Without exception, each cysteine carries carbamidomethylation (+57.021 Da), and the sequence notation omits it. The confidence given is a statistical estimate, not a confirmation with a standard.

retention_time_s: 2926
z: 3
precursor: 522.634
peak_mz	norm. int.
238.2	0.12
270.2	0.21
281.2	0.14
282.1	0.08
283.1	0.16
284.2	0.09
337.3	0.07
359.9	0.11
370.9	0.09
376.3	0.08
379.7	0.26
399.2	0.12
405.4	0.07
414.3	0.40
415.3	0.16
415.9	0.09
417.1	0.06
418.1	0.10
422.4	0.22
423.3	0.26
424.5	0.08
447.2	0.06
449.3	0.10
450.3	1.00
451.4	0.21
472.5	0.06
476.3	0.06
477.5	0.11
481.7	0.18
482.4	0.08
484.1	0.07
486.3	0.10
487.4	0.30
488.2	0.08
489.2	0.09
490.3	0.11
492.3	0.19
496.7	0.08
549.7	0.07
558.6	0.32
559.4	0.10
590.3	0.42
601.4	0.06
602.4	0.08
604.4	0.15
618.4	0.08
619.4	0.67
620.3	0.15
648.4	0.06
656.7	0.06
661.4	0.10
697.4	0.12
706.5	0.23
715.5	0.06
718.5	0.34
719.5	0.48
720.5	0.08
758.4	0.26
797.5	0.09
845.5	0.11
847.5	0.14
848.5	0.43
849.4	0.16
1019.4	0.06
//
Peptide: R[+10.0083]LGLPGDEVDNK[+8.0142]VK[+8.0142] (99%)
Modified residues: a heavy SILAC label on R1, a heavy SILAC label on K12 and a heavy SILAC label on K14
Chemical formula: C48[13C]18H114N12[15N]8O22
Bonds covered: 7 of 13
From protein: DNA-dependent protein kinase catalytic subunit (PRKDC, P78527)
Residues: 2704-2717
Protein's organism: Homo sapiens
Order not fixed by the main ion series: R1-G3, P5-G6, D10-V13
Peak identities:
* 450.3 = b4
* 619.4 = y5
* 719.5 = b7
* 848.5 = b8
* 718.5 = y6
* 558.6 = y10^2
* 487.4 = y4-NH3
* 706.5 = b13^2
* 422.4 = a4
* 451.4 = b4+i
* 481.7 = y8^2
* 849.4 = b8+i
* 604.4 = b6
* 620.3 = y5+i
* 847.5 = y7
* 697.4 = b13-H2O^2
* 359.9 = y6^2
* 486.3 = y4-H2O
* 720.5 = b7+i
* 488.2 = y4-NH3+i
* 602.4 = y5-NH3
* 337.3 = b3
* 601.4 = y5-H2O

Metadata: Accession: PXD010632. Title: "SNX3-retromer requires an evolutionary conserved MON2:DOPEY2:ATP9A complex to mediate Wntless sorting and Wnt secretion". The sample originates from Homo sapiens. Sample details: strain: RPE-1; material: cell lysate; extract: GFP nanotrap immunoprecipitation; silac channels: GFP (light), GFP-SNX3 (medium), GFP-SNX12 (heavy). Enzymatic digestion was performed using trypsin. Mass spectrometer LTQ Orbitrap Velos, fragmentation CID. The fragment scans are low resolution (about ±0.5 m/z).